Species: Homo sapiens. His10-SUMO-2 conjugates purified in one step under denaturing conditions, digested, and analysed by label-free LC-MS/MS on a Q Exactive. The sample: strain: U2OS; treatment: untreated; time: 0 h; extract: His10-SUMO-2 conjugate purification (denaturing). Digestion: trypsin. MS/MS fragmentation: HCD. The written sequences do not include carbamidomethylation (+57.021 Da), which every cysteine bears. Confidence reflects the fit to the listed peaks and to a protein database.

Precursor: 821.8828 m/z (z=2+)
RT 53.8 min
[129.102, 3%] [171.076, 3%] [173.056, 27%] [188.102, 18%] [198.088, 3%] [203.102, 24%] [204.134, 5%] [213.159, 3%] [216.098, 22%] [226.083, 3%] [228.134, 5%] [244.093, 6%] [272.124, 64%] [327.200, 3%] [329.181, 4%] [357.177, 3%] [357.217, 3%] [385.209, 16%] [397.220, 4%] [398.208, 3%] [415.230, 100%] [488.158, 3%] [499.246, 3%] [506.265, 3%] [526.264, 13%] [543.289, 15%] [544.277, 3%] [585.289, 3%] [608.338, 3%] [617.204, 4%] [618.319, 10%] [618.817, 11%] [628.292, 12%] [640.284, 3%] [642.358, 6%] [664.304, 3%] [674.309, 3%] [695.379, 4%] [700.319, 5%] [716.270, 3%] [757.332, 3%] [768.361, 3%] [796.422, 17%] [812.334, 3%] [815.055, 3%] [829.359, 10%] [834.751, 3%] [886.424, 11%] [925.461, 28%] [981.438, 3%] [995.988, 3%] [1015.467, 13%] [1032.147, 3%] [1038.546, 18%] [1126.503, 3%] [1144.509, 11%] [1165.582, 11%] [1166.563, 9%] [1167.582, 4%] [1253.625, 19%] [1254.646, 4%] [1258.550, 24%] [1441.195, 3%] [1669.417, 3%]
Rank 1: [Carbamyl]-EVLNEEDEVQPNGK, probability 0.99
Elemental formula: C67H107N19O29; Error: +1.7 ppm; Explained intensity: 60%; Protein: Fatty acid CoA ligase Acsl3 (ACSL3, O95573); Position in protein: 109-122; Observed mass: 1641.751 Da; Order not fixed by the main ion series: D7-E8, P11-N12, G13-K14
Fragment matches:
129.102	y1-H2O
173.056	b1
204.134	y2
213.159	internal VL
216.098	internal NE-CO
226.083	internal NE-H2O
228.134	internal LN
244.093	internal NE
272.124	b2
327.200	internal VLN
357.177	internal LNE
357.217	a3
385.209	b3
397.220	y4-H2O
398.208	y4-NH3
415.230	y4
488.158	internal NEED
499.246	b4
526.264	y5-NH3
543.289	y5
628.292	b5
642.358	y6
757.332	b6
886.424	y8
1015.467	y9
1126.503	y10-H2O
1144.509	y10
1258.550	y11